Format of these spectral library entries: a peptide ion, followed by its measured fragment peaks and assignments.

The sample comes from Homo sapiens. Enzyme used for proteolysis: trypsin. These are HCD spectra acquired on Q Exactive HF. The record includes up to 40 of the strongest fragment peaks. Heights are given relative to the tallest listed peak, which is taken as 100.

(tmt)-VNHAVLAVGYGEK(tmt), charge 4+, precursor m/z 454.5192
1) MZ 110.072 INT 28 = imm H
2) MZ 119.049 INT 13
3) MZ 120.081 INT 11
4) MZ 136.076 INT 94 = imm Y
5) MZ 141.066 INT 6
6) MZ 159.077 INT 6
7) MZ 193.097 INT 9
8) MZ 230.170 INT 24 = cleaved tag
9) MZ 230.177 INT 20
10) MZ 244.158 INT 5 = y2-H2O++
11) MZ 248.181 INT 8
12) MZ 248.187 INT 12
13) MZ 276.677 INT 21
14) MZ 290.674 INT 81 = b3++
15) MZ 297.720 INT 6
16) MZ 301.214 INT 7
17) MZ 312.195 INT 11
18) MZ 326.192 INT 100 = b4++
19) MZ 332.196 INT 7
20) MZ 361.729 INT 11
21) MZ 375.727 INT 61 = b5++
22) MZ 376.276 INT 52 = y1
23) MZ 384.297 INT 26
24) MZ 400.283 INT 8
25) MZ 432.269 INT 21 = b6++
26) MZ 443.282 INT 24 = b2
27) MZ 467.787 INT 8 = b7++
28) MZ 483.319 INT 6
29) MZ 483.365 INT 5
30) MZ 487.308 INT 5 = y2-H2O
31) MZ 497.381 INT 8
32) MZ 501.330 INT 15
33) MZ 505.319 INT 14 = y2
34) MZ 510.827 INT 5
35) MZ 562.340 INT 30 = y3
36) MZ 580.341 INT 16 = b3
37) MZ 594.433 INT 14
38) MZ 651.378 INT 12 = b4
39) MZ 670.422 INT 5
40) MZ 750.446 INT 6 = b5
Assignment confidence: secure

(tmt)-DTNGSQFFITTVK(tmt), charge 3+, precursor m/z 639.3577
1) MZ 110.072 INT 29
2) MZ 120.081 INT 100 = imm F
3) MZ 185.092 INT 4
4) MZ 209.140 INT 4
5) MZ 230.170 INT 29 = cleaved tag
6) MZ 233.165 INT 4
7) MZ 267.149 INT 4
8) MZ 280.647 INT 4
9) MZ 309.158 INT 4
10) MZ 321.158 INT 5
11) MZ 334.664 INT 6
12) MZ 335.156 INT 6
13) MZ 343.669 INT 8
14) MZ 345.197 INT 6 = b1
15) MZ 376.276 INT 50 = y1
16) MZ 446.245 INT 5 = b2
17) MZ 475.344 INT 45 = y2
18) MZ 490.237 INT 8
19) MZ 544.308 INT 5
20) MZ 560.288 INT 8 = b3
21) MZ 576.392 INT 18 = y3
22) MZ 590.371 INT 10
23) MZ 617.310 INT 15 = b4
24) MZ 645.356 INT 12
25) MZ 676.346 INT 6 = a5
26) MZ 677.439 INT 33 = y4
27) MZ 686.331 INT 14 = b5-H2O
28) MZ 689.439 INT 8
29) MZ 704.341 INT 17 = b5
30) MZ 721.367 INT 8
31) MZ 776.396 INT 14
32) MZ 790.524 INT 9 = y5
33) MZ 804.405 INT 12 = a6
34) MZ 814.389 INT 10 = b6-H2O
35) MZ 832.400 INT 61 = b6
36) MZ 889.479 INT 6
37) MZ 951.474 INT 10 = a7
38) MZ 979.469 INT 25 = b7
39) MZ 1018.523 INT 10
40) MZ 1126.537 INT 6 = b8
Assignment confidence: secure

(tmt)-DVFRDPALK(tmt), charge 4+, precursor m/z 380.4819
1) MZ 112.087 INT 3 = imm R-NH3
2) MZ 115.087 INT 5
3) MZ 120.081 INT 17 = imm F
4) MZ 199.977 INT 3
5) MZ 230.170 INT 32 = cleaved tag
6) MZ 230.176 INT 4
7) MZ 243.031 INT 5
8) MZ 248.181 INT 4
9) MZ 261.042 INT 51
10) MZ 273.212 INT 5
11) MZ 301.207 INT 4
12) MZ 318.091 INT 4
13) MZ 319.026 INT 6
14) MZ 320.071 INT 4
15) MZ 331.254 INT 4
16) MZ 345.197 INT 14 = b1
17) MZ 352.718 INT 5
18) MZ 360.224 INT 4
19) MZ 366.223 INT 3
20) MZ 374.221 INT 22 = b4++
21) MZ 375.272 INT 3
22) MZ 376.276 INT 100 = y1
23) MZ 388.239 INT 5
24) MZ 395.742 INT 27
25) MZ 416.271 INT 4 = a2
26) MZ 422.729 INT 4 = b5-H2O++
27) MZ 431.734 INT 73 = b5++
28) MZ 444.265 INT 15 = b2
29) MZ 466.263 INT 4
30) MZ 479.771 INT 4
31) MZ 480.261 INT 17 = b6++
32) MZ 489.360 INT 32 = y2
33) MZ 501.782 INT 53
34) MZ 515.779 INT 6 = b7++
35) MZ 591.334 INT 12 = b3
36) MZ 608.360 INT 5
37) MZ 658.367 INT 5
38) MZ 730.407 INT 4 = b4-NH3
39) MZ 845.434 INT 14 = b5-NH3
40) MZ 848.438 INT 5
Assignment confidence: secure

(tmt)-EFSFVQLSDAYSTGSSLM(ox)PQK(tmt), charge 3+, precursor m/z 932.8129
1) MZ 110.072 INT 6
2) MZ 120.081 INT 13 = imm F
3) MZ 136.076 INT 26 = imm Y
4) MZ 180.102 INT 5
5) MZ 201.124 INT 4 = internal LS
6) MZ 228.098 INT 5
7) MZ 228.135 INT 7 = internal VQ
8) MZ 230.170 INT 38 = cleaved tag
9) MZ 230.177 INT 8
10) MZ 248.181 INT 8
11) MZ 274.103 INT 5 = internal SDA
12) MZ 298.140 INT 5
13) MZ 359.213 INT 11 = b1
14) MZ 376.276 INT 44 = y1
15) MZ 420.229 INT 13
16) MZ 481.349 INT 7
17) MZ 484.258 INT 5
18) MZ 487.308 INT 5 = y2-NH3
19) MZ 504.335 INT 12 = y2
20) MZ 506.282 INT 9 = b2
21) MZ 575.303 INT 7 = b3-H2O
22) MZ 593.314 INT 27 = b3
23) MZ 601.388 INT 100 = y3
24) MZ 684.425 INT 20 = y4-CH4SO
25) MZ 712.387 INT 14 = a4
26) MZ 722.372 INT 10 = y11++
27) MZ 740.382 INT 74 = b4
28) MZ 748.422 INT 6 = y4
29) MZ 797.508 INT 6 = y5-CH4SO
30) MZ 811.455 INT 6 = a5
31) MZ 839.451 INT 49 = b5
32) MZ 856.477 INT 5
33) MZ 884.541 INT 6 = y6-CH4SO
34) MZ 939.515 INT 4 = a6
35) MZ 967.510 INT 45 = b6
36) MZ 1028.594 INT 6 = y8-CH4SO
37) MZ 1080.594 INT 8 = b7
38) MZ 1282.653 INT 9 = b9
39) MZ 1283.657 INT 10 = b9 isotope
40) MZ 1353.691 INT 5 = b10
Assignment confidence: secure

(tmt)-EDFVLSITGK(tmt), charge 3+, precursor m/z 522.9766
1) MZ 120.081 INT 14 = imm F
2) MZ 136.076 INT 9
3) MZ 155.118 INT 3
4) MZ 157.097 INT 5
5) MZ 159.092 INT 9
6) MZ 173.129 INT 19 = internal LS-CO
7) MZ 173.150 INT 4
8) MZ 183.113 INT 5 = internal LS-H2O
9) MZ 186.153 INT 3
10) MZ 201.123 INT 5 = internal LS
11) MZ 230.170 INT 40 = cleaved tag
12) MZ 230.176 INT 5
13) MZ 256.165 INT 4
14) MZ 301.207 INT 4
15) MZ 320.666 INT 4
16) MZ 359.212 INT 7 = b1
17) MZ 372.244 INT 6
18) MZ 376.276 INT 28 = y1
19) MZ 433.297 INT 59 = y2
20) MZ 447.313 INT 3
21) MZ 473.237 INT 4
22) MZ 474.240 INT 79 = b2
23) MZ 490.319 INT 3
24) MZ 507.316 INT 8
25) MZ 534.345 INT 66 = y3
26) MZ 535.308 INT 5
27) MZ 593.314 INT 17 = a3
28) MZ 604.369 INT 5
29) MZ 620.304 INT 4
30) MZ 621.308 INT 100 = b3
31) MZ 640.324 INT 3
32) MZ 647.429 INT 8 = y4
33) MZ 692.382 INT 21 = a4
34) MZ 720.377 INT 67 = b4
35) MZ 734.462 INT 9 = y5
36) MZ 741.371 INT 4
37) MZ 747.388 INT 4
38) MZ 833.461 INT 15 = b5
39) MZ 902.483 INT 26 = b6-H2O
40) MZ 920.492 INT 6 = b6
Assignment confidence: secure